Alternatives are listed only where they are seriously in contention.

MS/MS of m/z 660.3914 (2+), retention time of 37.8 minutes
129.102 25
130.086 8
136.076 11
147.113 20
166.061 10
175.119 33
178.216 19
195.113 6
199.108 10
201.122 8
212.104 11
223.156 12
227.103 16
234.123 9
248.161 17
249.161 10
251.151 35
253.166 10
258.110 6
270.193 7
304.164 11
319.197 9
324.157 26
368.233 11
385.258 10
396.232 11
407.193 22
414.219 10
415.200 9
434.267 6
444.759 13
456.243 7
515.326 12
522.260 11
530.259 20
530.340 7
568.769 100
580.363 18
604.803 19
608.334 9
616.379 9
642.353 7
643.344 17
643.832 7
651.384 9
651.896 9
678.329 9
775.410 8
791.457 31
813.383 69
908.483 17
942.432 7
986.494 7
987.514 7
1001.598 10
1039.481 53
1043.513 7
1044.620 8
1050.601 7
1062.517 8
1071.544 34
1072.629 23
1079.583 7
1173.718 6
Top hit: LRPVNPNPLATK
P(correct): 99%
Not ruled out: none close
Modified residues: none | Monoisotopic mass: 1318.7721 Da | Precursor mass error: -2.9 ppm | Cleavages seen: 7 of 11 | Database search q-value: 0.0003 | Organism: Homo sapiens | Precursor neutral mass: 1318.768 Da
What each peak is:
129.102 25 y(1)-H2O+
130.086 8 y(1)-NH3+
136.076 11 n/a
147.113 20 y(1)+
166.061 10 n/a
175.119 33 n/a
178.216 19 n/a
195.113 6 n/a
199.108 10 n/a
201.122 8 n/a
212.104 11 n/a
223.156 12 n/a
227.103 16 n/a
234.123 9 n/a
248.161 17 y(2)+
249.161 10 n/a
251.151 35 n/a
253.166 10 b(2)-NH3+
258.110 6 n/a
270.193 7 b(2)+
304.164 11 n/a
319.197 9 y(3)+
324.157 26 n/a
368.233 11 n/a
385.258 10 n/a
396.232 11 b(7)++
407.193 22 n/a
414.219 10 n/a
415.200 9 n/a
434.267 6 n/a
444.759 13 b(8)++
456.243 7 n/a
515.326 12 n/a
522.260 11 n/a
530.259 20 n/a
530.340 7 n/a
568.769 100 n/a
580.363 18 b(5)+
604.803 19 n/a
608.334 9 n/a
616.379 9 n/a
642.353 7 n/a
643.344 17 n/a
643.832 7 n/a
651.384 9 precursor-H2O++
651.896 9 precursor-NH3++
678.329 9 n/a
775.410 8 n/a
791.457 31 b(7)+
813.383 69 n/a
908.483 17 n/a
942.432 7 n/a
986.494 7 n/a
987.514 7 n/a
1001.598 10 b(9)+
1039.481 53 n/a
1043.513 7 n/a
1044.620 8 n/a
1050.601 7 y(10)+
1062.517 8 n/a
1071.544 34 n/a
1072.629 23 b(10)+
1079.583 7 n/a
1173.718 6 n/a
Apparently also in the isolation window: LHYYETPTGIK/2 at m/z 661.34, with b(2)+ 251.151, b(3)+ 414.219, y(5)+ 515.326, y(8)+ 908.483, y(9)+ 1071.544

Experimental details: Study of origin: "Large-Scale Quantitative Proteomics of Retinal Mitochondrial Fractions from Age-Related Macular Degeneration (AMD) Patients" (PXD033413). The sample was sourced from Homo sapiens. Sample conditions: material: retinal pigment epithelium, organelle-enriched fraction; clinical group: early AMD (Minnesota Grading System stage 2). The peptides result from digestion with trypsin. Spectrometer: Orbitrap Fusion Lumos.